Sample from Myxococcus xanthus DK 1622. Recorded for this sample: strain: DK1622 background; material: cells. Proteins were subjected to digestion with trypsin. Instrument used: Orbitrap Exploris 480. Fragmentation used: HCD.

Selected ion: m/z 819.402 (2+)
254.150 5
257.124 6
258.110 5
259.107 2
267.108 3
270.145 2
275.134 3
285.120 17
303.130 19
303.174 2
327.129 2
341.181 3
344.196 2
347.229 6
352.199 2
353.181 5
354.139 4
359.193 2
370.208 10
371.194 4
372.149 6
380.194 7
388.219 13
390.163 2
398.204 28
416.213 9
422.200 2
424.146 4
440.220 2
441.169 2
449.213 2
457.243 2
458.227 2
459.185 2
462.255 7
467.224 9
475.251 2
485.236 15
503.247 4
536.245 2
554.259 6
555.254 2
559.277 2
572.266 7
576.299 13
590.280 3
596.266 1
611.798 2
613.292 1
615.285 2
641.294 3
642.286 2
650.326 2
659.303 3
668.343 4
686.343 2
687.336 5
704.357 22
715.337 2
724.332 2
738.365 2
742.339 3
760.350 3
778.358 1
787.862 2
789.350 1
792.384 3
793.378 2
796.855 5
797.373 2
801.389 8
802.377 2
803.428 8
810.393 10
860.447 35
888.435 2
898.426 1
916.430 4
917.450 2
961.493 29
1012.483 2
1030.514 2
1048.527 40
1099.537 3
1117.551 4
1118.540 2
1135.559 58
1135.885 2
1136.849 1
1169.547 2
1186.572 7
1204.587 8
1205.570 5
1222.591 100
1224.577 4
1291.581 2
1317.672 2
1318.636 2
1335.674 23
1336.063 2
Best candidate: GSGTLSSSTGVQNDVTK
Confidence: 0.99
Molecular formula: C65H112N20O29 | Calculated mass: 1636.7904 Da | Intensity explained: 74% | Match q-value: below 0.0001 | Protein match: Sec-independent protein translocase protein TatA (tatA, Q1D854) | Position in protein: 68-84 | Measured neutral mass: 1636.789 Da | Stretches of unproven order: G1-T4, V15-K17
Ion assignments:
- y3, 347.229
- y4, 462.255
- y5, 576.299
- y6, 704.357
- y7, 803.428
- y8, 860.447
- y9, 961.493
- y10, 1048.527
- y11, 1135.559
- y12, 1222.591
- y12 2+, 611.798
- y13, 1335.674
- y13 2+, 668.343
- b4, 303.130
- b5, 416.213
- b6, 503.247
- b7, 590.280
- b9, 778.358
- b14, 1291.581
- y5-NH3, 559.277
- y6-H2O, 686.343
- y6-NH3, 687.336
- y10-H2O, 1030.514
- y11-H2O, 1117.551
- y11-NH3, 1118.540
- y12-H2O, 1204.587
- y12-NH3, 1205.570
- y13-H2O, 1317.672
- y15-H2O 2+, 738.365
- b4-H2O, 285.120
- b5-H2O, 398.204
- b6-H2O, 485.236
- b7-H2O, 572.266
- b8-H2O, 659.303
- b9-H2O, 760.350
- b11-H2O, 916.430
- a4, 275.134
- a5, 388.219
- a6, 475.251
- parent-H2O 2+, 810.393
- int(SGTL), 359.193